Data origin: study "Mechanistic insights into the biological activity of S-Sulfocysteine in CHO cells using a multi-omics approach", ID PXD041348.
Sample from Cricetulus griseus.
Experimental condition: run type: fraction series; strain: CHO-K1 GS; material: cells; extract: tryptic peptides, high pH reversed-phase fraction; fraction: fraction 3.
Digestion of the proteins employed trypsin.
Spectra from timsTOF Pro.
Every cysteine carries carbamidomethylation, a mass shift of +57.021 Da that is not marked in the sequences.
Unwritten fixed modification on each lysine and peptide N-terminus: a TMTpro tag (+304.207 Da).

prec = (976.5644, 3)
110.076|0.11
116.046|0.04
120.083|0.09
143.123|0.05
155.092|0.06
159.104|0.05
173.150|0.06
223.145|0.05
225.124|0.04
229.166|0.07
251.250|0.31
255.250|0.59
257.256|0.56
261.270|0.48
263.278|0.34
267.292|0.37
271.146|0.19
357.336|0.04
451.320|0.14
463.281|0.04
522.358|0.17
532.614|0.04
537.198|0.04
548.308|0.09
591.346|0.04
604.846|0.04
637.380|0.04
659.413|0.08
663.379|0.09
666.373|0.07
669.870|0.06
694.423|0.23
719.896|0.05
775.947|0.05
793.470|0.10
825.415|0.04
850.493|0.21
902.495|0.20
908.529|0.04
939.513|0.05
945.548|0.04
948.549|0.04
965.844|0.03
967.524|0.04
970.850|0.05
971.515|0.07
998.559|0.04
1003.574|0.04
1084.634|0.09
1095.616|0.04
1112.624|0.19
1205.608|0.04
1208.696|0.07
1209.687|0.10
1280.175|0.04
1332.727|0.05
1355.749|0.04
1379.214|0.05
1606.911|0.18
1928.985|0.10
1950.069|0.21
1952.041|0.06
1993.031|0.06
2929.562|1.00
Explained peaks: 451.320 y1 | 522.358 y2 | 604.846 y10++ | 637.380 y3 | 793.470 y5 | 850.493 y6 | 902.495 b6 | 908.529 y16++ | 1084.634 a8 | 1095.616 b8-NH3 | 1112.624 b8 | 1208.696 y10 | 1209.687 b9 | 1606.911 b13
Leading candidate: LGQSPDPLPQVIGLTASVGVGDAK
Probability: 90%
Mods: only the fixed ones; Molecular formula: C118[13C]14H221N29[15N]4O40; Error: +3.0 ppm; Share of listed intensity explained: 20%